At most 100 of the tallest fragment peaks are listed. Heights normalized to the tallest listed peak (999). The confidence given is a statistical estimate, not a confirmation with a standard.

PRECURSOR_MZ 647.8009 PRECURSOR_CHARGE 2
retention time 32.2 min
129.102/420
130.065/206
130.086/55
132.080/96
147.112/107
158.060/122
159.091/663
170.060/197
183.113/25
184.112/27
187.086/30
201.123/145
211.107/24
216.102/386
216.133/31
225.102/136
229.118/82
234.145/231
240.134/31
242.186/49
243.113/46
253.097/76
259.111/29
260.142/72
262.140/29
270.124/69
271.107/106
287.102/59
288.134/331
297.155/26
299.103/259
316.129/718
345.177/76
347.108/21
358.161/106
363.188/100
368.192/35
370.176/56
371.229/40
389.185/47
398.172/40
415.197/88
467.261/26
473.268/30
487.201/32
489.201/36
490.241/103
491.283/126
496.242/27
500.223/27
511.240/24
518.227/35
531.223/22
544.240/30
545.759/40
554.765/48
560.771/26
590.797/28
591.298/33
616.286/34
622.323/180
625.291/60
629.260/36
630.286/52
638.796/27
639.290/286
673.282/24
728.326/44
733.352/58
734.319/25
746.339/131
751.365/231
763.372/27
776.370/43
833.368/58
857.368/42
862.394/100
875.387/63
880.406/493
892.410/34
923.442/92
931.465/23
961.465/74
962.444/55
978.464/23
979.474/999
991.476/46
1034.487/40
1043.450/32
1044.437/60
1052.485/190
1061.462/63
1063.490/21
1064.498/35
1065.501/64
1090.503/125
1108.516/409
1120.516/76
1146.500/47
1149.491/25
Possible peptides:
  WEVEEMKESK, 99%
PTMs: none
Molecular formula: C56H87N13O20S
Precursor mass error: -3.0 ppm
Protein match: Calnexin (CANX, P27824)
Position in protein: 104-113
Species: Homo sapiens
Residues the ladder does not order: none
Fragment assignments: {"129.102": "y1-H2O", "130.086": "y1-NH3", "147.112": "y1", "159.091": "immonium W", "201.123": "int. EV-CO", "211.107": "int. EV-H2O", "216.133": "y2-H2O", "229.118": "int. EV", "234.145": "y2", "260.142": "int. MK", "288.134": "a2", "316.129": "b2", "345.177": "y3-H2O", "358.161": "int. EVE", "363.188": "y3", "389.185": "int. EMK", "415.197": "b3", "473.268": "y4-H2O", "487.201": "int. EVEE", "489.201": "int. VEEM", "490.241": "y8(2+)", "491.283": "y4", "518.227": "int. EEMK", "544.240": "b4", "545.759": "y9-H2O(2+)", "554.765": "y9(2+)", "622.323": "y5", "638.796": "precursor-H2O(2+)", "639.290": "precursor-NH3(2+)", "673.282": "b5", "733.352": "y6-H2O", "751.365": "y6", "862.394": "y7-H2O", "880.406": "y7", "961.465": "y8-H2O", "962.444": "y8-NH3", "979.474": "y8", "1043.450": "b8-H2O", "1044.437": "b8-NH3", "1061.462": "b8", "1090.503": "y9-H2O", "1108.516": "y9"}

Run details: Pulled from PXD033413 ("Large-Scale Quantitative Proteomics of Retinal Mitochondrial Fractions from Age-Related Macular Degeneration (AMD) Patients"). In terms of species, the sample is from Homo sapiens. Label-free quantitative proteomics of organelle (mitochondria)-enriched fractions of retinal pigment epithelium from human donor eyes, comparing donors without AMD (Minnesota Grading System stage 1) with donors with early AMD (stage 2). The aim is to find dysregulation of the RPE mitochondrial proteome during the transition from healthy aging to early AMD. Conditions of this sample: material: retinal pigment epithelium, organelle-enriched fraction; clinical group: early AMD (Minnesota Grading System stage 2). Protease for the digest: trypsin. For these measurements the instrument was Orbitrap Fusion Lumos.